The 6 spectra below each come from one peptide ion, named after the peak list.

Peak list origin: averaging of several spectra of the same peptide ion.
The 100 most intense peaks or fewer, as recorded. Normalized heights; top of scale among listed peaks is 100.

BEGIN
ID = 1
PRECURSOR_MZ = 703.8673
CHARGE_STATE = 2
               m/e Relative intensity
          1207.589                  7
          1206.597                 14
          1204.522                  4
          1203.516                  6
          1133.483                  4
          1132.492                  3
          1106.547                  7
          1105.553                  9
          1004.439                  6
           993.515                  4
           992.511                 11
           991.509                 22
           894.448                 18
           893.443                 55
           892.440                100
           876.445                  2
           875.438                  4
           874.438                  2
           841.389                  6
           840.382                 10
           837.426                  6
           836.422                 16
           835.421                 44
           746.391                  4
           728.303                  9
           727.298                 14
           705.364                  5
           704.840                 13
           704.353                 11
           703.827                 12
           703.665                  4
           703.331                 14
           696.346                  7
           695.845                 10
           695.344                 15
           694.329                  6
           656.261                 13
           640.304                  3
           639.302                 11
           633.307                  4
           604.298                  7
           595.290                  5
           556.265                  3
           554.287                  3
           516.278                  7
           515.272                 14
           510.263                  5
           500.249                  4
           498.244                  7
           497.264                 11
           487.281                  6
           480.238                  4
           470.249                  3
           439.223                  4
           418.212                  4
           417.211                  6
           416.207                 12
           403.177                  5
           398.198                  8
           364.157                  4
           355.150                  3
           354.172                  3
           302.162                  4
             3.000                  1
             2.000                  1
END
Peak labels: 892.44: y8 | 893.44: y8 M+1 | 835.42: y7 | 991.51: y9 | 894.45: y8 M+2 | 836.42: y7 M+1 | 695.34: parent-NH3++ | 1206.60: y11 | 515.27: b5 | 416.21: b4 | 992.51: y9 M+1 | 497.26: b5-H2O | 639.30: y5 | 695.85: parent-NH3++ M+1 | 1105.55: y10 | 398.20: b4-H2O | 696.35: parent-NH3++ M+2 | 1106.55: y10 M+1 | 1207.59: y11 M+1 | 516.28: b5 M+1 | 498.24: b5-NH3 | 417.21: b4 M+1 | 487.28: a5 | 837.43: y7 M+2 | 595.29: y11-NH3++ | 510.26: y4 | 302.16: b3 | 439.22: y3 | 418.21: b4 M+2 | 993.52: y9 M+2 | 640.30: y5 M+1 | 554.29: b6-H2O | 874.44: y8-H2O
Potential peptides:
1) TVTNVGPVEATYR, probability 0.99

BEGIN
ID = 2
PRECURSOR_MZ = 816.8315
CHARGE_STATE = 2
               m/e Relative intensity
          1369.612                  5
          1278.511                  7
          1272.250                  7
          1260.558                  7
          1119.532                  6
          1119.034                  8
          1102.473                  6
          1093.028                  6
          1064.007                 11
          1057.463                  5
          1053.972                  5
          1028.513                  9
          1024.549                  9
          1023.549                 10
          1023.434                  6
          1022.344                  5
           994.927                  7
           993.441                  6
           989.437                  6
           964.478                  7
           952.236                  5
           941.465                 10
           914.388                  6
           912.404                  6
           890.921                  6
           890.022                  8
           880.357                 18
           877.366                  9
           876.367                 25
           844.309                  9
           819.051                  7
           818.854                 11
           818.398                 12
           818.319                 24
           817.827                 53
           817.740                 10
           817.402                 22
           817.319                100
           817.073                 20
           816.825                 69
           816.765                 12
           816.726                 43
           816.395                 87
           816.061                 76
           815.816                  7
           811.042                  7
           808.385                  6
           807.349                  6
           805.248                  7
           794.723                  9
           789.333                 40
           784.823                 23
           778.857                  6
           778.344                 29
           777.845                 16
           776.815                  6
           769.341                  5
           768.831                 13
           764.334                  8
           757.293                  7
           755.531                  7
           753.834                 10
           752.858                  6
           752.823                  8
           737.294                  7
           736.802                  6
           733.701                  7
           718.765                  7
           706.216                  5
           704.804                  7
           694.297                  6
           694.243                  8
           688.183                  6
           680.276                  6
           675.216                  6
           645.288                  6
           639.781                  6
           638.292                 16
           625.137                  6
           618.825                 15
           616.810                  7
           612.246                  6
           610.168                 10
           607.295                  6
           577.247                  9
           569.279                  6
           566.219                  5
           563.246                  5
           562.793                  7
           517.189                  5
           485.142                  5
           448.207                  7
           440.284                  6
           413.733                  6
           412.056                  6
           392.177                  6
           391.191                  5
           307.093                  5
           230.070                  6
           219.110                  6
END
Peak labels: 817.32: parent++ M+1 | 816.83: parent++ | 817.83: parent++ M+2 | 789.33: y6 | 876.37: y7 | 818.32: parent++ M+3 | 784.82: parent-CH4SO++ | 844.31: b7 | 877.37: b8-CH4SO | 577.25: y4 | 757.29: b6 | 448.21: y3 | 989.44: y8
Potential peptides:
1) YM(+15.99)ADM(+15.99)LSPDEWDK, probability 0.90

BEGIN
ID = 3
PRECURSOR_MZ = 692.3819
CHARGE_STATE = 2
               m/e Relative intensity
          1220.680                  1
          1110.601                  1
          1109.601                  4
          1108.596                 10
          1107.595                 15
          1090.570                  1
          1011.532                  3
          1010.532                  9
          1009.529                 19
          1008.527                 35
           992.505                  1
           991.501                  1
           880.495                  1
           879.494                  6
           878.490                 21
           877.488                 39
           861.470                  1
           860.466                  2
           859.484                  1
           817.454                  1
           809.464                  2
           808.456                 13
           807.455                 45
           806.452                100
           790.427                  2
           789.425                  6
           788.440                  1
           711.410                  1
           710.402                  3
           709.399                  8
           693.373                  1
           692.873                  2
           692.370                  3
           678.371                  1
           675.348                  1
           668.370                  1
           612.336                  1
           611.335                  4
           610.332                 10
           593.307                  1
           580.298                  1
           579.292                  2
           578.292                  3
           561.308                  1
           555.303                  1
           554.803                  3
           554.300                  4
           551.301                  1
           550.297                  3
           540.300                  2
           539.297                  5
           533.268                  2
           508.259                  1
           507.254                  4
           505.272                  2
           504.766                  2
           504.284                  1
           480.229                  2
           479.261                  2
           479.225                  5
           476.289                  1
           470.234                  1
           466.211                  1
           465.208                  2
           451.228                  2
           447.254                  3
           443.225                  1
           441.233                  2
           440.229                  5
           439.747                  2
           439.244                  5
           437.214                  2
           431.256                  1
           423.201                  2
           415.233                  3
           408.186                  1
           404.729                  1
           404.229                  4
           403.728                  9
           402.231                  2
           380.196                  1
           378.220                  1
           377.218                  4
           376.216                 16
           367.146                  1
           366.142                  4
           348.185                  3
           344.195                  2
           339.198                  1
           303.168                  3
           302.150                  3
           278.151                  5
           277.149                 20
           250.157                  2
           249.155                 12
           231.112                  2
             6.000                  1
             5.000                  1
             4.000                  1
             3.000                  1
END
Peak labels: 806.45: y8 | 807.46: y8 M+1 | 877.49: y9 | 1008.53: y10 | 878.49: y9 M+1 | 277.15: b2 | 1009.53: y10 M+1 | 376.22: b3 | 1107.60: y11 | 808.46: y8 M+2 | 249.16: a2 | 610.33: y6 | 1108.60: y11 M+1 | 403.73: y8++ | 1010.53: y10 M+2 | 709.40: y7 | 789.43: y8-NH3 | 879.49: y9 M+2 | 539.30: y5 | 439.24: y9++ | 440.23: y4 | 278.15: b2 M+1 | 377.22: b3 M+1 | 507.25: b4 | 611.34: y6 M+1 | 404.23: y8++ M+1 | 1109.60: y11 M+2 | 554.30: y11++ | 692.37: parent++ | 578.29: b5 | 302.15: int VMA | 303.17: y3 | 550.30: a5 | 710.40: y7 M+1 | 554.80: y11++ M+1 | 415.23: int LVMA | 1011.53: y10 M+3 | 479.26: a4 | 809.46: y8 M+3 | 692.87: parent++ M+1 | 423.20: y4-NH3 | 439.75: y9++ M+1 | 250.16: a2 M+1 | 504.77: y10++ | 790.43: y8-NH3 M+1 | 231.11: int VM | 344.20: int LVM | 540.30: y5 M+1 | 505.27: y10++ M+1 | 860.47: y9-NH3 | 441.23: y4 M+1 | 579.29: b5 M+1 | 1110.60: y11 M+3 | 693.37: parent++ M+2 | 508.26: b4 M+1 | 612.34: y6 M+2 | 880.50: y9 M+3 | 378.22: b3 M+2 | 551.30: a5 M+1 | 404.73: y8++ M+2 | 555.30: y11++ M+2 | 991.50: y10-NH3 | 339.20: int APVA | 675.35: b6 | 861.47: y9-NH3 M+1 | 504.28: int PVAVH | 992.51: y10-NH3 M+1 | 593.31: y6-NH3 | 711.41: y7 M+2 | 561.31: int PVAVHG | 1220.68: y12 | 580.30: b5 M+2 | 1090.57: y11-NH3
Potential peptides:
1) YLVMAPVAVHGAR, probability 0.99

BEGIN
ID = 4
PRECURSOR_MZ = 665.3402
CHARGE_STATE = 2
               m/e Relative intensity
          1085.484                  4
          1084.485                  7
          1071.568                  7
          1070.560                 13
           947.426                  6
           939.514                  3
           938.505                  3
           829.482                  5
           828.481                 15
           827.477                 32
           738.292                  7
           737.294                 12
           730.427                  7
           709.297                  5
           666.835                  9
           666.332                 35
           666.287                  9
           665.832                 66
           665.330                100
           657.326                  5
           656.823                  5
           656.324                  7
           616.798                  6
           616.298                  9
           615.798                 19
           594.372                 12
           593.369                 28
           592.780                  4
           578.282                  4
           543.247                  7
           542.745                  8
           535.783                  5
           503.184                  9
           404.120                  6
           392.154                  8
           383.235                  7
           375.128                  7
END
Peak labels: 665.33: parent++ | 665.83: parent++ M+1 | 666.33: parent++ M+2 | 827.48: y7 | 593.37: y5 | 615.80: y10++ | 828.48: y7 M+1 | 1070.56: y9 | 737.29: b6 | 594.37: y5 M+1 | 666.84: parent++ M+3 | 616.30: y10++ M+1 | 503.18: b4 | 542.75: b9++ | 738.29: b6 M+1 | 1084.49: b9 | 543.25: b9++ M+1 | 375.13: b3 | 656.32: parent-H2O++ | 1071.57: y9 M+1 | 730.43: y6 | 383.24: y3 | 404.12: int C(+57.02)DQ | 947.43: b8 | 616.80: y10++ M+2 | 656.82: parent-H2O++ M+1 | 657.33: parent-H2O++ M+2 | 709.30: a6 | 829.48: y7 M+2 | 535.78: y9++ | 1085.48: b9 M+1 | 938.51: y8-NH3 | 939.51: y8-NH3 M+1
Potential peptides:
1) VC(+57.02)DQPHPLHVK, probability 0.99

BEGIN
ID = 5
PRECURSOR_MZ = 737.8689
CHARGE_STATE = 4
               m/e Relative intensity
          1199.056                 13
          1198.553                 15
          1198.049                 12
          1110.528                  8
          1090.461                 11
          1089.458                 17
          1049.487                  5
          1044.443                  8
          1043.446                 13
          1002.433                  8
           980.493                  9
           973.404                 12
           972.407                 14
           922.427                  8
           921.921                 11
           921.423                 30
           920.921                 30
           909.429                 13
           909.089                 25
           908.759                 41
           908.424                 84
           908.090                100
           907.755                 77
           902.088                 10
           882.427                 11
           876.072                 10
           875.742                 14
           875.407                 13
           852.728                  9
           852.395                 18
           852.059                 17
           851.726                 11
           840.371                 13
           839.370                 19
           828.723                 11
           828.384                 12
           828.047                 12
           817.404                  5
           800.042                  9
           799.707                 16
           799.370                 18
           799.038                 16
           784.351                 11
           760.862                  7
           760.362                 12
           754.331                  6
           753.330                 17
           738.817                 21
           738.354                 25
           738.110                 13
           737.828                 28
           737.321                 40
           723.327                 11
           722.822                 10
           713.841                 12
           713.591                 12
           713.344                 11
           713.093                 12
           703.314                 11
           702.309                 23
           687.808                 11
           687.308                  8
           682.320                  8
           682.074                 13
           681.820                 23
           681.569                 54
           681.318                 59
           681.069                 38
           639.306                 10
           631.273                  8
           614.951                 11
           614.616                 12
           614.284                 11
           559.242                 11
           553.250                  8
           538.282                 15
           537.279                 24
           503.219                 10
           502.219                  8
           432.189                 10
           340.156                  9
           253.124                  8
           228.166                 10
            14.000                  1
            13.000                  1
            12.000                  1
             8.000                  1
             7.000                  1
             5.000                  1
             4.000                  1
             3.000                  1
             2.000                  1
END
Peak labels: 908.09: y26+++ M+1 | 908.42: y26+++ M+2 | 907.76: y26+++ | 681.32: y26++++ M+1 | 681.57: y26++++ M+2 | 908.76: y26+++ M+3 | 681.07: y26++++ | 920.92: y17++ | 921.42: y17++ M+1 | 681.82: y26++++ M+3 | 702.31: y6 | 839.37: y7 | 852.40: y24+++ M+2 | 799.37: y22+++ M+1 | 1089.46: y9 | 852.06: y24+++ M+1 | 799.04: y22+++ | 799.71: y22+++ M+2 | 1198.55: y22++ M+1 | 875.74: y25+++ M+1 | 840.37: y7 M+1 | 875.41: y25+++ | 1199.06: y22++ M+2 | 1198.05: y22++ | 828.38: y23+++ M+1 | 614.62: y17+++ M+1 | 713.59: y27++++ M+2 | 713.09: y27++++ | 713.84: y27++++ M+3 | 828.05: y23+++ | 921.92: y17++ M+2 | 614.28: y17+++ | 713.34: y27++++ M+1 | 828.72: y23+++ M+2 | 703.31: y6 M+1 | 1090.46: y9 M+1 | 723.33: y13++ M+1 | 851.73: y24+++ | 614.95: y17+++ M+2 | 687.81: y12++ M+1 | 876.07: y25+++ M+2 | 228.17: b2 | 503.22: y4 | 722.82: y13++ | 980.49: b10 | 852.73: y24+++ M+3 | 340.16: y3 | 800.04: y22+++ M+3 | 631.27: y5 | 922.43: y17++ M+3 | 253.12: y2 | 553.25: int PAASPE | 687.31: y12++ | 1002.43: y8 | 1049.49: y19++
Potential peptides:
1) VKPAASPEAEKPADIAGNISYHAQYSPH, probability 0.99

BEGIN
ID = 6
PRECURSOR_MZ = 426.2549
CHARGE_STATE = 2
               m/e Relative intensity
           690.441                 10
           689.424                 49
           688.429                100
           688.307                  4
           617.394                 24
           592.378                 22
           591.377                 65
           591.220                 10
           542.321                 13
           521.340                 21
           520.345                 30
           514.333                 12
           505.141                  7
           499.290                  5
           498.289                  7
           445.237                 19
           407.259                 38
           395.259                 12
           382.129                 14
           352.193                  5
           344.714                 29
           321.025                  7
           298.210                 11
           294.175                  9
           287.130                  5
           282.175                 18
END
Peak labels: 688.43: y6 | 591.38: y5 | 689.42: y6 M+1 | 407.26: y3 | 520.35: y4 | 344.71: y6++ | 592.38: y5 M+1 | 521.34: y4 M+1 | 445.24: b4 | 282.18: int PAI | 542.32: int PAILF | 395.26: int PAIL | 298.21: int AIL | 294.18: y2
Potential peptides:
1) YPAILFK, probability 0.99

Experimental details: This one is from Zea mays. The spectra were recorded with CID fragmentation.